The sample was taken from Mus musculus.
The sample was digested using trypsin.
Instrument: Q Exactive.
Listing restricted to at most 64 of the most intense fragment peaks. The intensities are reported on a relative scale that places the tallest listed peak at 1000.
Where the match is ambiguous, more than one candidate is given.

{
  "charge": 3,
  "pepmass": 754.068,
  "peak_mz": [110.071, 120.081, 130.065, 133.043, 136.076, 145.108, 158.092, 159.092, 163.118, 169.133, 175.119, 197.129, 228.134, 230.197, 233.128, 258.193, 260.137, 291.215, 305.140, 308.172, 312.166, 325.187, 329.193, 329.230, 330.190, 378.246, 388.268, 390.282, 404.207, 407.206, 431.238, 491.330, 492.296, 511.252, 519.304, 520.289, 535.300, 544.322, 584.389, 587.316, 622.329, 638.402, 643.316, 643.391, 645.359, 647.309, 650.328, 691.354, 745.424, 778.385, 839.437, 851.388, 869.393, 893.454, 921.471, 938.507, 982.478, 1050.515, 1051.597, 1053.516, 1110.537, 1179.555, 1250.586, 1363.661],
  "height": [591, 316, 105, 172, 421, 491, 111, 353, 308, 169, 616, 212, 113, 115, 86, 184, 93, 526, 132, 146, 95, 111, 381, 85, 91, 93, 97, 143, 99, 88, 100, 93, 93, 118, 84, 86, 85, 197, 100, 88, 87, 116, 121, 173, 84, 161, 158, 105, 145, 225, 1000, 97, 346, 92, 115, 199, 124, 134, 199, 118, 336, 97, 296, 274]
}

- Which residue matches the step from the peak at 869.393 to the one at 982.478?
  The residue mass of leucine or isoleucine (L/I) is 113.084, which matches the gap of 113.085.

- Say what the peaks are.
  839.437 [y8+]; 175.119 [y1+]; 145.108 [tag ion]; 136.076 [Y immonium]; 329.193 [y3+]; 869.393 [b7+]; 1110.537 [b10+]; 938.507 [y9+]; 1051.597 [y10+]; 133.043 [C(cam) immonium]; 308.172 [b1+]; 982.478 [b8+]; 643.316 [y6+]; 1053.516 [b9+]; 511.252 [internal PVQGE]; 921.471 [y9-NH3+]; 228.134 [internal LGG]; 158.092 [y1-NH3+]; 325.187 [internal PVQ]; 691.354 [b6-H2O+]; 851.388 [b7-H2O+]; 312.166 [y3-NH3+]; 622.329 [b5+]; 535.300 [b4+]

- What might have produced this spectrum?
  - [iTRAQ4plex]-YLGGSSC[Carbamidomethyl]IAGVLVPVQGEPGR | 99%

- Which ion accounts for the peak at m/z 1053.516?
  The peak at m/z 1053.516 is the ion b9+, which here means the first 9 residues (YLGGSSCIA), charge 1+.

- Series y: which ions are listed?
  y1, y3, y6, y8, y9 and y10.